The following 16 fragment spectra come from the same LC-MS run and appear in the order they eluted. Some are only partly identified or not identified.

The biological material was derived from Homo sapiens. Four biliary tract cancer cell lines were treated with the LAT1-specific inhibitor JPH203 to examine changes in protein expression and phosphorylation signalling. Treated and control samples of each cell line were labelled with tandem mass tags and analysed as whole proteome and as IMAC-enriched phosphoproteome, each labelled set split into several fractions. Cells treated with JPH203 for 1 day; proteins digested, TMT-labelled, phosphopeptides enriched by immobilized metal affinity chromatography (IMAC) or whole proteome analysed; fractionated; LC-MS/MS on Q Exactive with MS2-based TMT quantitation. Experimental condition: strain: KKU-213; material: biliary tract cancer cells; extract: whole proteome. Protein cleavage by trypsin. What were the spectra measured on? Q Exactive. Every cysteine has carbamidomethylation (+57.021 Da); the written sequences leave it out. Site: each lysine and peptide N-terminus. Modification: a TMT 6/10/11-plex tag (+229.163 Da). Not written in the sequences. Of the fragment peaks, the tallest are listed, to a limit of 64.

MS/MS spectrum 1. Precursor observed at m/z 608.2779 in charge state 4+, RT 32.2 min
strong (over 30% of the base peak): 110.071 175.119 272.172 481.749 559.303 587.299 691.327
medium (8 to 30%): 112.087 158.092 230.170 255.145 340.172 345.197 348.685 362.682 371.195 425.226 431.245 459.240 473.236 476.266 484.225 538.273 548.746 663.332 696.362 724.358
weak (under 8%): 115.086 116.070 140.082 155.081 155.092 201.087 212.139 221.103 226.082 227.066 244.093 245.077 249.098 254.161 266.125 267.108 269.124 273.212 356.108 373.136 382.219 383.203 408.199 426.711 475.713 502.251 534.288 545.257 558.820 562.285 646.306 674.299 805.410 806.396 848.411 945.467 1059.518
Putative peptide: DNQHQDEAEGDPGNRHEPR
Confidence in the match: confident
Competing matches: none found
Protein match: Golgi integral membrane protein 4 (GOLIM4, O00461)
Assignments:
H immonium	110.071
R-NH3 immonium	112.087
int. PG	155.081
y1-NH3	158.092
y1	175.119
int. EA	201.087
int. DE-H2O	227.066
tag ion	230.170
int. QD	244.093
int. DE	245.077
int. HE-H2O	249.098
y2-H2O	254.161
y2-NH3	255.145
int. QH	266.125
int. HE	267.108
int. PGN	269.124
y2	272.172
b1	345.197
b4 2+	362.682
int. QDE	373.136
y3-H2O	383.203
int. PGNR	425.226
b5 2+	426.711
a2	431.245
b2	459.240
y8-NH3 2+	473.236
b6-NH3 2+	475.713
y8 2+	481.749
b6 2+	484.225
y4	538.273
b7 2+	548.746
a3	559.303
int. PGNRH	562.285
b3	587.299
int. PGNRHE	691.327
a4	696.362
b4	724.358
y7-NH3	848.411
y8-NH3	945.467

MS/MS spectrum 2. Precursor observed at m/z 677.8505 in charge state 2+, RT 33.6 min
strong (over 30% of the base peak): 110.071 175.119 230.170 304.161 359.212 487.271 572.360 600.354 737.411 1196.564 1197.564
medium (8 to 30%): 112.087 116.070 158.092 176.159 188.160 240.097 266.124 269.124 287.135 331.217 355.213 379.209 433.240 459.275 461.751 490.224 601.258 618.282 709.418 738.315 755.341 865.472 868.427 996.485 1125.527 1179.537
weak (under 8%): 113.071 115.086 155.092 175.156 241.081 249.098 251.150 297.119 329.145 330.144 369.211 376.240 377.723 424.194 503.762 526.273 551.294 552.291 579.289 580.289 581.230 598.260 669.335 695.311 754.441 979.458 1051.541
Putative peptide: EQIHQGEER
Confidence in the match: confident
Competing matches: none found
Protein match: Structural maintenance of chromosomes protein 6 (SMC6, Q96SB8)
Assignments:
H immonium	110.071
R-NH3 immonium	112.087
y1-NH3	158.092
y1	175.119
tag ion	230.170
int. IH	251.150
int. HQ	266.124
y2-NH3	287.135
y2	304.161
a1	331.217
b1	359.212
b4 2+	369.211
int. QIH	379.209
b5 2+	433.240
a2	459.275
b6 2+	461.751
b2	487.271
y4	490.224
b7 2+	526.273
a3	572.360
b3	600.354
y5-NH3	601.258
y5	618.282
parent-NH3 2+	669.335
a4	709.418
b4	737.411
y6-NH3	738.315
y6	755.341
b5	865.472
y7	868.427
y8-NH3	979.458
y8	996.485
b7	1051.541

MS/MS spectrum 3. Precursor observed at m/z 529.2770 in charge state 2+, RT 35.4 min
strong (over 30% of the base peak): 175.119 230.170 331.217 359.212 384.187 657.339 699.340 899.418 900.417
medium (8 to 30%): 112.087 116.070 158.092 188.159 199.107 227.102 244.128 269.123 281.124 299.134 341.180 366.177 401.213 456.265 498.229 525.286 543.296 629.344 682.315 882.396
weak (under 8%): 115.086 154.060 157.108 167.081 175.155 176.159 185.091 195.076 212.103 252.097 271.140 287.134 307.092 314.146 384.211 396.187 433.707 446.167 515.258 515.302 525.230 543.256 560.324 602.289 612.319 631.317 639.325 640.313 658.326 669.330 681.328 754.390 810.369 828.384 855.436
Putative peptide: EPSNPER
Confidence in the match: confident
Competing matches: none found
Protein match: Eukaryotic translation initiation factor 4B (EIF4B, P23588)
Assignments:
R-NH3 immonium	112.087
y1-H2O	157.108
y1-NH3	158.092
int. PS-H2O	167.081
y1	175.119
int. PS	185.091
int. PE-CO	199.107
int. NP	212.103
int. PE	227.102
tag ion	230.170
int. PSN-H2O	281.124
y2-NH3	287.134
int. PSN	299.134
a1	331.217
b1	359.212
y3-NH3	384.187
int. PSNP	396.187
y3	401.213
b2	456.265
y4-NH3	498.229
y4	515.258
a3	515.302
int. PSNPE	525.230
b3-H2O	525.286
b3	543.296
y5	602.289
a4	629.344
b4-H2O	639.325
b4-NH3	640.313
b4	657.339
y6-H2O	681.328
y6-NH3	682.315
y6	699.340
b5	754.390

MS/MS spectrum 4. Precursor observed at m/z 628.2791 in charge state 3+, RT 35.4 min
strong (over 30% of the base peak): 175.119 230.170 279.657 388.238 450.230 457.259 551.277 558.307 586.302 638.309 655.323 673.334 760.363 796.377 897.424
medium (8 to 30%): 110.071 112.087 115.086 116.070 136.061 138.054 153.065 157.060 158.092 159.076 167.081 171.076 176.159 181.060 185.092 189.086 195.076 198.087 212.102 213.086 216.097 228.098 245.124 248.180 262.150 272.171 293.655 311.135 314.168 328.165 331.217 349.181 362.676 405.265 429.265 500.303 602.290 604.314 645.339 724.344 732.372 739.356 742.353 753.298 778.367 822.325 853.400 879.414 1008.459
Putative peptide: TGS[+79.9663]ESSQTGTSTTSSR
Confidence in the match: probable
Competing matches: TGSES[+79.9663]SQTGTSTTSSR [unlikely]
The peaks do not settle the modification site.
Protein match: Eukaryotic translation initiation factor 4B (EIF4B, P23588)
Assignments under the best match:
R-NH3 immonium	112.087
y1-NH3	158.092
int. TG	159.076
int. TS-H2O	171.076
y1	175.119
int. TS	189.086
int. SQ-H2O	198.087
int. SQ	216.097
tag ion	230.170
y2-NH3	245.124
y2	262.150
b1	331.217
y3	349.181
b2	388.238
y4	450.230
b3-H3PO4	457.259
y5	551.277
b4-H3PO4	586.302
y6	638.309
b5-H3PO4	673.334
y7	739.356
b5-H2O	753.298
b6-H3PO4	760.363
y8-H2O	778.367
y8	796.377
y9-H2O	879.414
y9	897.424
y10-NH3	1008.459

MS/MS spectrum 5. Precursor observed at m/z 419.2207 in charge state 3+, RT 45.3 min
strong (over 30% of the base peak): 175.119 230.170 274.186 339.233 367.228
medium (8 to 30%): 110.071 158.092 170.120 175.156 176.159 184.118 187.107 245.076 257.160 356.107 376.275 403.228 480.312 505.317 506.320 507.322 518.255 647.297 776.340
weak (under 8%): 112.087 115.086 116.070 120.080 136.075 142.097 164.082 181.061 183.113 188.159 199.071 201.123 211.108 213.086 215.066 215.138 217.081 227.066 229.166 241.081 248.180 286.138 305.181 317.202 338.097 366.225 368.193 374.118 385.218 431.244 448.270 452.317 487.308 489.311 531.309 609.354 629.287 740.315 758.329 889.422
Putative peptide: HIEEDEVR
Confidence in the match: confident
Competing matches: none found
Protein match: Syntaxin-3 (STX3, Q13277)
Assignments:
H immonium	110.071
R-NH3 immonium	112.087
y1-NH3	158.092
y1	175.119
b1 2+	184.118
int. ED-CO	217.081
int. ED-H2O	227.066
tag ion	230.170
int. ED	245.076
y2-NH3	257.160
y2	274.186
b3 2+	305.181
a1	339.233
int. EED-H2O	356.107
b1	367.228
int. EED	374.118
y3-H2O	385.218
y3	403.228
a2	452.317
b2	480.312
y4	518.255
b3	609.354
y5-H2O	629.287
y5	647.297
y6-H2O	758.329
y6	776.340
y7	889.422

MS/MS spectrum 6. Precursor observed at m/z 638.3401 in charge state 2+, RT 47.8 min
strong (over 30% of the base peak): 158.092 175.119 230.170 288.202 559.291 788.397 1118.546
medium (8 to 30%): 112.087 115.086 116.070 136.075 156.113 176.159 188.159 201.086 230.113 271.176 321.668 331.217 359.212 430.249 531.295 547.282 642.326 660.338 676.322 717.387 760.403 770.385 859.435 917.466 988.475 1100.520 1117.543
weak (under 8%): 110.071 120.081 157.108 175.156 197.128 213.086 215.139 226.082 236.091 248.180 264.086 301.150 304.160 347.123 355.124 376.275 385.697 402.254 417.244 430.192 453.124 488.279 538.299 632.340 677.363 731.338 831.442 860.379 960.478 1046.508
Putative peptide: EAETQAEIR
Confidence in the match: confident
Competing matches: none found
Protein match: Ecotropic viral integration site 5 protein homolog (EVI5, O60447)
Assignments:
R-NH3 immonium	112.087
y1-H2O	157.108
y1-NH3	158.092
y1	175.119
int. AE	201.086
int. TQ	230.113
tag ion	230.170
y2-NH3	271.176
y2	288.202
int. TQA	301.150
a1	331.217
b1	359.212
a2	402.254
y3	417.244
int. AETQ	430.192
b2	430.249
y4	488.279
a3	531.295
b3	559.291
a4	632.340
b4-H2O	642.326
b4	660.338
y6	717.387
a5	760.403
b5-H2O	770.385
b5	788.397
a6	831.442
b6	859.435
y8	917.466
a7	960.478
b7	988.475

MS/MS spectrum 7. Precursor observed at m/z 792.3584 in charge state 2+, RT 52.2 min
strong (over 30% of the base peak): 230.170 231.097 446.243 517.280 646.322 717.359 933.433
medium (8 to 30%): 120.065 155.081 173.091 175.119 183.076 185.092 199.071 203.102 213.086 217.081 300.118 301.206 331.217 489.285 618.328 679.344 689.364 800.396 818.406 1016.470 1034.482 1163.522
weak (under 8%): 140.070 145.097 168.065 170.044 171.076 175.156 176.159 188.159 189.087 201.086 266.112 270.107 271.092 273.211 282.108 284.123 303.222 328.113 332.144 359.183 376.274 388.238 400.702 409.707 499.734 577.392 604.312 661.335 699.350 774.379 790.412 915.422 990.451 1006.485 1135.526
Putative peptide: TDAEATDTEATET
Confidence in the match: confident
Competing matches: none found
Protein match: Small ribosomal subunit protein bS16m (MRPS16, Q9Y3D3)
Assignments:
y1	120.065
int. AT-CO	145.097
int. AT-H2O	155.081
int. AT	173.091
int. AE-H2O	183.076
int. TD-CO	189.087
int. TD-H2O	199.071
int. AE	201.086
int. TD	217.081
tag ion	230.170
y2-H2O	231.097
a1	303.222
b1	331.217
y3-H2O	332.144
b2	446.243
a3	489.285
b3	517.280
a4	618.328
b4	646.322
a5	689.364
b5-H2O	699.350
b5	717.359
a6	790.412
b6-H2O	800.396
b6	818.406
b7-H2O	915.422
b7	933.433
a8	1006.485
b8-H2O	1016.470
b8	1034.482
a9	1135.526
b9	1163.522

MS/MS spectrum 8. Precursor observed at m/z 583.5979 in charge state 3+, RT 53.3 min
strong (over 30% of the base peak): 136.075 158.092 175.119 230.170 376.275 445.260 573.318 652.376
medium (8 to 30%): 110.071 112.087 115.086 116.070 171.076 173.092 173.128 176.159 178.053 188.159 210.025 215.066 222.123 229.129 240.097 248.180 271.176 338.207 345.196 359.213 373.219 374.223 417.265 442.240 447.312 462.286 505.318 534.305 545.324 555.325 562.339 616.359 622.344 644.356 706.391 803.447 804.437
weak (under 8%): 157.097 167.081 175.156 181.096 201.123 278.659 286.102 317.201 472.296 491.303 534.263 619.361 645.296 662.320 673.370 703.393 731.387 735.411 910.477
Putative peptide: SGAQASST[+79.9663]PLS[+79.9663]PTR
Confidence in the match: likely
Competing matches: SGAQASS[+79.9663]TPLS[+79.9663]PTR [unlikely]
The peaks do not settle the modification site.
Protein match: Prelamin-A/C (LMNA, P02545)
Assignments under the best match:
R-NH3 immonium	112.087
y1-NH3	158.092
y1	175.119
tag ion	230.170
b1	317.201
y3	373.219
b2	374.223
a3	417.265
y4-H3PO4	442.240
b3	445.260
a4	545.324
y5-H3PO4	555.325
b4	573.318
a5	616.359
b5	644.356
y6-H3PO4	652.376
a6	703.393
b6	731.387

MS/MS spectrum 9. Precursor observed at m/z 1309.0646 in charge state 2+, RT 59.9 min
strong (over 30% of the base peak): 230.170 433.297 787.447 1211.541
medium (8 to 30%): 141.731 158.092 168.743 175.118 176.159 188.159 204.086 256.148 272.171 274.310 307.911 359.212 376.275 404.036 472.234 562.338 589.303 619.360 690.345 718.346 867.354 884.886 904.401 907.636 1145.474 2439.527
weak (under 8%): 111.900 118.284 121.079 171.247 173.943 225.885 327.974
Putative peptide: ETEEQDS[+79.9663]DSAEQGDPAGEGK
Confidence in the match: possible
Competing matches: ETEEQDSDS[+79.9663]AEQGDPAGEGK [unlikely]
The peaks do not settle the modification site.
Protein match: Tripartite motif-containing protein 16 (TRIM16, O95361)
Assignments under the best match:
tag ion	230.170
b1	359.212
y1	376.275
y2	433.297
y3	562.338
b3	589.303
y4	619.360
a4	690.345
b4	718.346
y6	787.447
b8-H3PO4	1145.474

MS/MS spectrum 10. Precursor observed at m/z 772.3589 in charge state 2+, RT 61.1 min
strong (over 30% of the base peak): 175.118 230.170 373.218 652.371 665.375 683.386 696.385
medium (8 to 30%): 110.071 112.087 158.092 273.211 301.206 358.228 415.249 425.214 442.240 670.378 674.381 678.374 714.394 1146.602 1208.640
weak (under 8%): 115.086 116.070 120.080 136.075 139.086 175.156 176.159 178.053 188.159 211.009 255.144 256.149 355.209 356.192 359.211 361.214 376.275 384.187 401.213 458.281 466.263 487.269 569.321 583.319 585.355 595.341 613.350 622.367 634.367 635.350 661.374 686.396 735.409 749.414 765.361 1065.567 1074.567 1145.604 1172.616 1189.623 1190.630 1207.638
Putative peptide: AGGPTT[+79.9663]PLS[+79.9663]PTR
Confidence in the match: probable
Competing matches: none found
Protein match: Lamin-B1 (LMNB1, P20700)
Assignments:
R-NH3 immonium	112.087
y1-NH3	158.092
y1	175.118
tag ion	230.170
a1	273.211
b1	301.206
y3-H2O	355.209
y3-NH3	356.192
b2	358.228
y3	373.218
b3	415.249
y4-H3PO4	442.240
a5	585.355
b5-H2O	595.341
b5	613.350
y6-H3PO4	652.371
b6-H3PO4	696.385

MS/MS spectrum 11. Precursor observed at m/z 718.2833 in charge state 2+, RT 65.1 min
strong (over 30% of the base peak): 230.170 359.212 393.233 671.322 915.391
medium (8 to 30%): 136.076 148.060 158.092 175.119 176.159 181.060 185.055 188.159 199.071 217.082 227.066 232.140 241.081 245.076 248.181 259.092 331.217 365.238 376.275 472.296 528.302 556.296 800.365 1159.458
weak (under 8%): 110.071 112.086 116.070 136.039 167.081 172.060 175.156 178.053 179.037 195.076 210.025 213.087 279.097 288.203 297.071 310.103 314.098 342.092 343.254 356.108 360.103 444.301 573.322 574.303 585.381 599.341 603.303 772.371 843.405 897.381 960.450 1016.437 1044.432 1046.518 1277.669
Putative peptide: YYDEDEDEE
Confidence in the match: confident
Competing matches: none found
Protein match: LIM domain and actin-binding protein 1 (LIMA1, Q9UHB6)
Assignments:
Y immonium	136.076
y1	148.060
tag ion	230.170
y2-H2O	259.092
int. DED-H2O	342.092
int. DED	360.103
a1	365.238
b1	393.233
a2	528.302
b2	556.296
b3	671.322
a4	772.371
b4	800.365
b5-H2O	897.381
b5	915.391
a6	1016.437
b6	1044.432
b7	1159.458

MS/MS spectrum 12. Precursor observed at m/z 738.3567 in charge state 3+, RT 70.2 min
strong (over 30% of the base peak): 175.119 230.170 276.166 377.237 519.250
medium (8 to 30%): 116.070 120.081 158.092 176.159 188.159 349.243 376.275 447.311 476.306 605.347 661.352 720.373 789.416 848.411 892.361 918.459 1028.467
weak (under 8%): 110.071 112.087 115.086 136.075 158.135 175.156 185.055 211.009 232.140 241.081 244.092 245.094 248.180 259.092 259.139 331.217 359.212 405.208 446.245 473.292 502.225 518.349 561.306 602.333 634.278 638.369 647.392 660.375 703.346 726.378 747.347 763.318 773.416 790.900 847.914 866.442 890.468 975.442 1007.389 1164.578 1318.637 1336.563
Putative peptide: FVEDEKDEEDNETR
Confidence in the match: confident
Competing matches: none found
Protein match: Leucine-rich repeat-containing protein 1 (LRRC1, Q9BTT6)
Assignments:
R-NH3 immonium	112.087
F immonium	120.081
y1-NH3	158.092
y1	175.119
tag ion	230.170
int. EE-H2O	241.081
int. NE	244.092
int. EE	259.092
y2-NH3	259.139
y2	276.166
a1	349.243
b1	377.237
y3	405.208
int. KD	473.292
b2	476.306
y4-NH3	502.225
y4	519.250
int. DEK	602.333
b3	605.347
y5	634.278
b7 2+	661.352
b4	720.373
y10 2+	747.347
y6	763.318
b10 2+	847.914
b10 2+ 13C	848.411
y7	892.361
y8	1007.389

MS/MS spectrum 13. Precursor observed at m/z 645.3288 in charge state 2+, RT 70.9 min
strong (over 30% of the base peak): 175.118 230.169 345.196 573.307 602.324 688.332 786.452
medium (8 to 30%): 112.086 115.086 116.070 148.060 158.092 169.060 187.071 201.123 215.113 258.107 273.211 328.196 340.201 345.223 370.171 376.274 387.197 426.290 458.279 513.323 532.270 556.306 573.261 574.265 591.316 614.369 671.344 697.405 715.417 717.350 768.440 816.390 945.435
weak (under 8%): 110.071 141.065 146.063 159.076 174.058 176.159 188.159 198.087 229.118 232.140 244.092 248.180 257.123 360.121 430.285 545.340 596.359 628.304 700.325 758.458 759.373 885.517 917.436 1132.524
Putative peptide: IDDDANLER
Confidence in the match: probable
Competing matches: none found
Protein match: All-trans-retinol dehydrogenase [NAD(+)] ADH4 (ADH4, P08319)
Assignments:
R-NH3 immonium	112.086
y1-NH3	158.092
y1	175.118
tag ion	230.169
a2	430.285
b2	458.279
b3	573.307
y5	602.324
b4	688.332
y6-NH3	700.325
y6	717.350
b5	759.373

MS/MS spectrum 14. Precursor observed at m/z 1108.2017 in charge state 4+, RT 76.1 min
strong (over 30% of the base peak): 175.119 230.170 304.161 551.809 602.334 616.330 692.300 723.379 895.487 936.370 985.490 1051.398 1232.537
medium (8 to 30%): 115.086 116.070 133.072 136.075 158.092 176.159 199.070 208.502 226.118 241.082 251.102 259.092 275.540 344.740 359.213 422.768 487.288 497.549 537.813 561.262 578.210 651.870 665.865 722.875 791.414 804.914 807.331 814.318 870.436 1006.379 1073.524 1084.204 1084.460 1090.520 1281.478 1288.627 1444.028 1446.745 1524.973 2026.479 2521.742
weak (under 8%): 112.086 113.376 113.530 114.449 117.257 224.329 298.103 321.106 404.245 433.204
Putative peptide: EKQEEEVDYES[+79.9663]EEEEEREGEENDDEDMQEER
Confidence in the match: probable
Competing matches: EKQEEEVDY[+79.9663]ESEEEEEREGEENDDEDMQEER [unlikely]
The peaks do not settle the modification site.
Protein match: DNA-directed RNA polymerase I subunit RPA1 (POLR1A, O95602)
Assignments under the best match:
R-NH3 immonium	112.086
Y immonium	136.075
y1-NH3	158.092
y1	175.119
tag ion	230.170
int. EE-H2O	241.082
int. EE	259.092
y2	304.161
b1	359.213
b3 2+	422.768
y3	433.204
b4 2+	487.288
b5 2+	551.809
y4	561.262
b6 2+	616.330
b7 2+	665.865
y5	692.300
b8 2+	723.379
b9 2+	804.914
y6	807.331
y7	936.370
y8	1051.398
y23-H3PO4 2+	1444.028

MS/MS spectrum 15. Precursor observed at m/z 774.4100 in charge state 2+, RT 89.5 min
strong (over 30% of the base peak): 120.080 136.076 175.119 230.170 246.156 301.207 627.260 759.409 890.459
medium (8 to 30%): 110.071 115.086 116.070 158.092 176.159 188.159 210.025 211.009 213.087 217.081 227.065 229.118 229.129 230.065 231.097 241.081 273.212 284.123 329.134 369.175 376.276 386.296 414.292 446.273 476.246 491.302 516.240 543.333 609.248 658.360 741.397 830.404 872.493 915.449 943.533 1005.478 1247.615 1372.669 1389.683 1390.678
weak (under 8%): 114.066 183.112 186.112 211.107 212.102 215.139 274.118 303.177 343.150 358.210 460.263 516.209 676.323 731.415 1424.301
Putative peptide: ALEDSS[+79.9663]FLK
Confidence in the match: possible
Competing matches: ALEDS[+79.9663]SFLK [possible]
The peaks do not settle the modification site.
Protein match: LIM domain only protein 7 (LMO7, Q8WWI1)
Assignments under the best match:
F immonium	120.080
tag ion	230.170
a1	273.212
b1	301.207
y1	376.276
a2	386.296
b2	414.292
b3	543.333
b4	658.360
y5	890.459
y6	1005.478
y8	1247.615

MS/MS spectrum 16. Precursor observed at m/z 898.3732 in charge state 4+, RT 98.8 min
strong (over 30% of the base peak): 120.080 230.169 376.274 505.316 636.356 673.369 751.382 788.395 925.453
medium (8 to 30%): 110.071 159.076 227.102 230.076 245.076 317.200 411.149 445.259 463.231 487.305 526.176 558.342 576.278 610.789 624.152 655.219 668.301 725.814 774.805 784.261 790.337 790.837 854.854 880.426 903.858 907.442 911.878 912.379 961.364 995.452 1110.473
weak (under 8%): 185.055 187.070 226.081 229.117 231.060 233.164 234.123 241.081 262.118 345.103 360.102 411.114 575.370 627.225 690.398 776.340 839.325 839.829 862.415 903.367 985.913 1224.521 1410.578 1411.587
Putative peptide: SQLDDHPES[+79.9663]DDEENFIDANDDEDMEK
Confidence in the match: confident
Competing matches: none found
Protein match: CCAAT/enhancer-binding protein zeta (CEBPZ, Q03701)
Assignments:
H immonium	110.071
F immonium	120.080
int. DA-CO	159.076
int. DA	187.070
int. PE	227.102
int. LD	229.117
int. ND	230.076
tag ion	230.169
int. DD	231.060
int. NF-CO	234.123
int. DE	245.076
int. NF	262.118
b1	317.200
int. NDD	345.103
int. DDE	360.102
y1	376.274
b2	445.259
b6 2+	463.231
y2-H2O	487.305
y2	505.316
b3	558.342
b8 2+	576.278
b9-H3PO4 2+	610.789
int. PES[+79.9663]DD	624.152
y3	636.356
b10-H3PO4 2+	668.301
b4	673.369
b11-H3PO4 2+	725.814
y4	751.382
b11 2+	774.805
b5	788.395
b12-H3PO4 2+	790.337
b12-H3PO4 2+ 13C	790.837
b12 2+	839.325
b12 2+ 13C	839.829
b13-H3PO4 2+	854.854
y5-H2O	862.415
y5	880.426
b6-H2O	907.442
b14-H3PO4 2+	911.878
b14-H3PO4 2+ 13C	912.379
b6	925.453
y6	995.452
y7	1110.473
y8	1224.521
y10	1410.578
y10 13C	1411.587